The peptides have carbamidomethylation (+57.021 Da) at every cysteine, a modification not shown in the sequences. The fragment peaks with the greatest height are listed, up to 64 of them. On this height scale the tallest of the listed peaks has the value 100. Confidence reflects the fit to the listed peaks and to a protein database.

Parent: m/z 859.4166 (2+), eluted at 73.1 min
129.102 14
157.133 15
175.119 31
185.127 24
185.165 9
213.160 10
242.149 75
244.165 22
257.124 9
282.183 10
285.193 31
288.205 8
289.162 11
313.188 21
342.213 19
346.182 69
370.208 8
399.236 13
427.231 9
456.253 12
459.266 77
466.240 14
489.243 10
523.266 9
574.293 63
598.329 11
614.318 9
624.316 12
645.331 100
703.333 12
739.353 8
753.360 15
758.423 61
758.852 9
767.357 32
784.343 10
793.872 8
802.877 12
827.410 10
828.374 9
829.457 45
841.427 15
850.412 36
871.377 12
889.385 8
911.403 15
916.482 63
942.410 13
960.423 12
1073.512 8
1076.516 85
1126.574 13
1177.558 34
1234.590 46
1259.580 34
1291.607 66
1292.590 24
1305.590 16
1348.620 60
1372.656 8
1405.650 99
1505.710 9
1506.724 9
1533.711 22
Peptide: LAGAGGGGTCSALADLGNR, secure, 99%
Modifications: only the fixed ones
Theoretical neutral mass: 1716.8213 Da
Cleavages seen: 18 of 18
Source protein: HTH family transcriptional regulator (RL1192, Q1MK21)
Residues: 33-51
Neutral mass: 1716.819 Da
Ions assigned:
ion	m/z
y6	645.331
y15	1405.650
y10	1076.516
y4	459.266
b3	242.149
y3	346.182
y13	1291.607
y5	574.293
y9	916.482
y7	758.423
y14	1348.620
y12	1234.590
y8	829.457
precursor-H2O++	850.412
b15	1259.580
y11	1177.558
y17++	767.357
y1	175.119
a4	285.193
b2	185.127
y17	1533.711
b4	313.188
a5	342.213
a2	157.133
b7-H2O	466.240
a6	399.236
b12-H2O	942.410
y15++	703.333
b9-H2O	624.316
b11-H2O	871.377
y18++	802.877
b12	960.423
y2	289.162
b10-H2O	784.343
b8-H2O	523.266
internal AGAG	257.124
y17-NH3++	758.852
b6	427.231
b11	889.385
b5	370.208
y18-H2O++	793.872
b16	1372.656
b13	1073.512

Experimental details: The peptides result from digestion with trypsin. For these measurements the instrument was Orbitrap Exploris 480 and fragmentation was done by HCD.